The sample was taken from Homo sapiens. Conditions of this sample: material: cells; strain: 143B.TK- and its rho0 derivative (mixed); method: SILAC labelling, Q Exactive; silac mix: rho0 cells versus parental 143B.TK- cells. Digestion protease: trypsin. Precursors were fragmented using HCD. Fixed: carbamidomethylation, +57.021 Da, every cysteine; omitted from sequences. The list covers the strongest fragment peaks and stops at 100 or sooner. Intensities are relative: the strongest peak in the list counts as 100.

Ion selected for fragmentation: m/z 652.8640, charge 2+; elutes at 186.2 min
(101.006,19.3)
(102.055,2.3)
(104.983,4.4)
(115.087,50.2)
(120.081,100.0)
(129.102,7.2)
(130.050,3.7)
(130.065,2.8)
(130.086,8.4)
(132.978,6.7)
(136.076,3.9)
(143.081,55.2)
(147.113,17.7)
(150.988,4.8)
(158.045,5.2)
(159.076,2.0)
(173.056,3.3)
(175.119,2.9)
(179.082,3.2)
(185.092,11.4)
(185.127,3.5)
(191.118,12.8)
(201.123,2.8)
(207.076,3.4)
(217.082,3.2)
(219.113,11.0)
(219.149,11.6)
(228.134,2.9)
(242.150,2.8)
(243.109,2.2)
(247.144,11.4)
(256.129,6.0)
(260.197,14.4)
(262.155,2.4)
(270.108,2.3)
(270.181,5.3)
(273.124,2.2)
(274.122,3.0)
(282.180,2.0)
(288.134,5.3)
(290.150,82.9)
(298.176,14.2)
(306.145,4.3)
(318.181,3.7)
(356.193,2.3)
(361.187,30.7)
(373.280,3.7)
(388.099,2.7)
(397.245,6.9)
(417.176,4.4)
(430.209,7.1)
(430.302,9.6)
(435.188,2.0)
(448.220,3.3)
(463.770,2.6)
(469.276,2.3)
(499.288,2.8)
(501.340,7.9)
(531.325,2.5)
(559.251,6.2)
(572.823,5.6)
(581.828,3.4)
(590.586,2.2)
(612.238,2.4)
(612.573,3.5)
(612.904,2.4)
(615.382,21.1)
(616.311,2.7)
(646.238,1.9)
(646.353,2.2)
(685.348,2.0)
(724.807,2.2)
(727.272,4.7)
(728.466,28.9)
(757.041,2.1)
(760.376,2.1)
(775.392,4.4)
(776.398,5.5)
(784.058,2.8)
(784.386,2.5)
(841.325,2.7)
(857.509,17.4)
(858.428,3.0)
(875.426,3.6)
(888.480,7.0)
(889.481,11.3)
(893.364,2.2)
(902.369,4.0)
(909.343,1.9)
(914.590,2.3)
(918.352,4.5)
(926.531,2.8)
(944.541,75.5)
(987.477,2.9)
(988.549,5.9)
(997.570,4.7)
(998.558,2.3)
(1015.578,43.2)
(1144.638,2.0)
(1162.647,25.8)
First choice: [+43.0058]-VFASELNAGIIK (almost certain, 99%)
Monoisotopic mass: 1303.7136 Da; Intensity explained: 73%; Bonds covered: 11 of 11; Organism: Homo sapiens; Residues whose order the peaks leave open: none
Peak identities:
imm. E 102.055
a1 115.087
imm. F 120.081
y1-H2O 129.102
y1-NH3 130.086
b1 143.081
y1 147.113
int. AS 159.076
int. FA-CO 191.118
int. SE 217.082
int. FA 219.113
int. LN 228.134
int. AGI 242.150
int. NAG 243.109
y2 260.197
a2 262.155
int. FAS-H2O 288.134
b2 290.150
int. FAS 306.145
int. LNAG 356.193
b3 361.187
y3 373.280
b4-H2O 430.209
y4 430.302
int. FASE 435.188
b4 448.220
y9-H2O++ 463.770
y10-H2O++ 499.288
y5 501.340
b5-H2O 559.251
y11-H2O++ 572.823
y11++ 581.828
y6 615.382
y7 728.466
y8 857.509
b8 875.426
y9-H2O 926.531
y9 944.541
y10-H2O 997.570
y10-NH3 998.558
y10 1015.578
y11-H2O 1144.638
y11 1162.647